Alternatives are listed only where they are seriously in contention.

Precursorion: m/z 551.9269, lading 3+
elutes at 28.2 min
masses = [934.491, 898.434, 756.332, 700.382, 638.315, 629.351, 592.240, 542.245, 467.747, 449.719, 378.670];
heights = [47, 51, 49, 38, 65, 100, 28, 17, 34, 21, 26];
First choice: FQEHVDPYYQEAK
Confidence: 0.90
Modified residues: none | Residues the ladder does not order: F1-D6, P7-Y8, Y9-K13
Peaks accounted for: b6++ (378.670), y7++ (449.719), y5 (638.315), b6 (756.332), y7 (898.434)

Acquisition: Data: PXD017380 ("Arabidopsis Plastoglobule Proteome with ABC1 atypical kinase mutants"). Sample organism: Arabidopsis thaliana. Sample details: strain: Col-0; time: 2.5 weeks growth; medium: soil, 16 hour photoperiod. The enzyme used for digestion was trypsin. The peptides were measured on Q Exactive.